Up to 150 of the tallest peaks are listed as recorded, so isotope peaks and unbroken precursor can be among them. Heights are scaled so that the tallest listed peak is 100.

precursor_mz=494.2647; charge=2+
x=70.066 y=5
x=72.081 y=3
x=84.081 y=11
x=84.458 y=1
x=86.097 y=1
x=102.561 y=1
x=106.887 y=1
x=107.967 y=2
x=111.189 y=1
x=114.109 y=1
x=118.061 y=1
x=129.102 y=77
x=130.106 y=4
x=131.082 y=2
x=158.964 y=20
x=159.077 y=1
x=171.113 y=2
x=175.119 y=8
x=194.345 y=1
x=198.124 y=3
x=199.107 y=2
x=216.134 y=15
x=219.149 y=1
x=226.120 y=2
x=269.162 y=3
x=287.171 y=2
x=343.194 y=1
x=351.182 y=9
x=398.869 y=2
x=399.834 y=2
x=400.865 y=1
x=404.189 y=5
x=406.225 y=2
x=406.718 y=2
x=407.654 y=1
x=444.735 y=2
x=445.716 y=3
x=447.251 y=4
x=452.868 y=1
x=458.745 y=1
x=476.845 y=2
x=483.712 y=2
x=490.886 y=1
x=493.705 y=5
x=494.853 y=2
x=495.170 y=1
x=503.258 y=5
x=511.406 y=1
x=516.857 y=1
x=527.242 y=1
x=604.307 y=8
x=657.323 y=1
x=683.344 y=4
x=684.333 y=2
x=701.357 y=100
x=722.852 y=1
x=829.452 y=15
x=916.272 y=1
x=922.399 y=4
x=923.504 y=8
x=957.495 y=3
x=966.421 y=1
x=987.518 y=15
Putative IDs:
  ASKPTVGGDR (99%)
PTMs: none
Monoisotopic mass: 986.5145 Da
Precursor error: +0.3 ppm
Intensity explained: 57%
Bonds covered: 7 of 9
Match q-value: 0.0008
Termini: one end was not made by the enzyme
Residues whose order the peaks leave open: G7-D9
Assignments:
70.066: imm. P
72.081: imm. V
84.081: imm. K-NH3
131.082: a2
159.077: b2
171.113: PT-CO internal
175.119: y1
198.124: SK-H2O internal
199.107: PT internal
216.134: SK internal
269.162: b3-H2O
287.171: b3
351.182: y7 2+
404.189: y4
406.225: y8-H2O 2+
406.718: y8-NH3 2+
458.745: y9 2+
503.258: y5
527.242: PTVGGD internal
604.307: y6
683.344: y7-H2O
684.333: y7-NH3
701.357: y7
829.452: y8
987.518: p

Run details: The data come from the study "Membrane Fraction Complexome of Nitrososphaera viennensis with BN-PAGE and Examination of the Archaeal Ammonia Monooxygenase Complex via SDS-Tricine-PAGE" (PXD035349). The analysed material came from Nitrososphaera viennensis EN76. Sample details: strain: EN76; material: membrane fraction; medium: freshwater medium with ammonium chloride and pyruvate; setting: continuous bioreactor culture; extract: n-dodecyl-beta-D-maltoside solubilised membrane proteins, gel bands. Cleavage enzyme: trypsin. Mass spectrometer: Q Exactive HF. Peaks come from MaxQuant's processed lists, in which most multiply charged fragments are given as 1+.